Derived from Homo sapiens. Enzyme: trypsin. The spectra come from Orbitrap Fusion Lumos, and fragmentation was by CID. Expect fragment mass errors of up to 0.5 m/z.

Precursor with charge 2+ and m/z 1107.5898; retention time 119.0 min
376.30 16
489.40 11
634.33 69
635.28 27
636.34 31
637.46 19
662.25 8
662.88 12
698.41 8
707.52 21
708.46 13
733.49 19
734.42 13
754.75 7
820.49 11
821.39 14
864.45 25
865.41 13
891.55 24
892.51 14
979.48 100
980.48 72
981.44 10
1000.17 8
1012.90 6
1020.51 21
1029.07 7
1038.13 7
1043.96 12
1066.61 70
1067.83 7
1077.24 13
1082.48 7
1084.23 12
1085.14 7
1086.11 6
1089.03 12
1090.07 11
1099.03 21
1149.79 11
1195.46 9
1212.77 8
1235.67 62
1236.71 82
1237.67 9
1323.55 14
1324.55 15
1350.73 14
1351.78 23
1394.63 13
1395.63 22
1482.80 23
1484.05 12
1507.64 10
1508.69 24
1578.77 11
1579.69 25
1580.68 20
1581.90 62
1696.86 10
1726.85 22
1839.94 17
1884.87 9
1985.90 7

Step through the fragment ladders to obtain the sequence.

At charge 2+, a precursor m/z of 1107.5898 gives a neutral mass of 2213.165 Da.

Reading from the C-terminal end, the y series starts at water plus a proton (19.018):
y1 376.30: +357.28 = K(+229.16)
y2 489.40: +113.10 = L/I
y3 636.34: +146.94 = F
y4 707.52: +71.18 = A
y5 820.49: +112.97 = L/I
y6 891.55: +71.06 = A
y7 1020.51: +128.96 = E
y9 1235.67: +215.16 = a gap consistent with N + T, or Q + S
y10 1350.73: +115.06 = D
From the final y ion to the full peptide (MH+): 863.44 = a stretch that the mass alone does not identify

b ladder (N-terminus first), start = proton (1.007):
b? 634.33: +633.32 = a stretch that the mass alone does not identify
b? 733.49: +99.16 = V
b? 864.45: +130.96 = M
b? 979.48: +115.03 = D
b? 1066.61: +87.13 = S
b? 1323.55: +256.94 = a gap consistent with A + W, or C(+57.02) + P, or E + Q, or R + T
b? 1394.63: +71.08 = A
b? 1507.64: +113.01 = L/I
b? 1578.77: +71.13 = A
From the final b ion to the whole peptide (MH+ minus water): 617.39 = a stretch that the mass alone does not identify

Given the precursor mass, the b ion at 1066.61 and the y ion at 1020.51 break bonds that are 128.06 apart: Q

That gives <gap 633.32>VMDSQEALAFLK[TMT6plex]; these steps do not settle the rest. Read L as L or I.

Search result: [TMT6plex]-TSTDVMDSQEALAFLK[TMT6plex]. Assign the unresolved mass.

Gap 633.32 -> [TMT6plex]-TSTD (633.317)
The peptide's calculated mass is 2213.166 Da.

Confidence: almost certain
Assigned peaks: 979.48 is b7, 980.48 is b7+i, 1066.61 is b8, 634.33 is b4, 1235.67 is y9, 636.34 is y3, 635.28 is b4+i, 864.45 is b6, 891.55 is y6, 707.52 is y4, 1020.51 is y7, 733.49 is b5, 376.30 is y1, 1350.73 is y10, 892.51 is y6+i, 1323.55 is b10, 1394.63 is b11, 865.41 is b6+i, 708.46 is y4+i, 820.49 is y5, 1578.77 is b13, 489.40 is y2, 1507.64 is b12